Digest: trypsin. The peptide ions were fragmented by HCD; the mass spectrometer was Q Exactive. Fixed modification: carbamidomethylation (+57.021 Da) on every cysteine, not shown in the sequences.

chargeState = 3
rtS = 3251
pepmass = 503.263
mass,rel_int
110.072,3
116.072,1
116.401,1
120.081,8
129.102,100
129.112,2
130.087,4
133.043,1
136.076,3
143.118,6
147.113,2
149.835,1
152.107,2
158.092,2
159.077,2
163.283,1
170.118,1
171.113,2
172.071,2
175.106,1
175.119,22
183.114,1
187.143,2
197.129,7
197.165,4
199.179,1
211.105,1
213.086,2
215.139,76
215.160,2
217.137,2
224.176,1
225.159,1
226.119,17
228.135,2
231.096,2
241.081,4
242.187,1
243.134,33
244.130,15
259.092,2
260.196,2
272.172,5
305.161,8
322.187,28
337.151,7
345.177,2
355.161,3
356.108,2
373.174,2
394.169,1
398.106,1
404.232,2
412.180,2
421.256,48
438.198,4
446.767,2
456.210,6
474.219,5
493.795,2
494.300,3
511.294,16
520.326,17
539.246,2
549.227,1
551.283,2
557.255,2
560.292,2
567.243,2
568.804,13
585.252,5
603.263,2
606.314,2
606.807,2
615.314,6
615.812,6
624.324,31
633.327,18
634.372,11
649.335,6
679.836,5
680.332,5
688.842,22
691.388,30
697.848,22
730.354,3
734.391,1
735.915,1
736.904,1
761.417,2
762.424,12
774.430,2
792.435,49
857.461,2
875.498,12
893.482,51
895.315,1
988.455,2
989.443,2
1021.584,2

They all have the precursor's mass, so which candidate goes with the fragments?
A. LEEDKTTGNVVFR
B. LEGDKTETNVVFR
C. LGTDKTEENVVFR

A, LEEDKTTGNVVFR. The b and y ion matches total 15 for A, 9 for B and 8 for C.

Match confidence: almost certain, 99%
Interpreted peaks: 175.119: y1 +R, 322.187: y2 +F, 421.256: y3 +V, 520.326: y4 +V, 634.372: y5 +N, 691.388: y6 +G, 792.435: y7 +T, 893.482: y8 +T, 1021.584: y9 +K, 511.294: y9^2+, 568.804: y10^2+ +D, 633.327: y11^2+ +E, 697.848: y12^2+ +E, 243.134: b2 +LE, 988.455: b9, 158.092: y1-17, 305.161: y2-17, 404.232: y3-17, 774.430: y7-18, 560.292: y10-17^2+, 624.324: y11-18^2+, 688.842: y12-18^2+, 215.139: a2, 159.077: internal TG, 172.071: internal GN, 231.096: internal EE-28, 241.081: internal EE-18, 244.130: internal DK, 259.092: internal EE, 345.177: internal DKT, 355.161: internal EDK-18, 373.174: internal EDK, 474.219: internal EDKT, 120.081: immonium F, 129.112: immonium R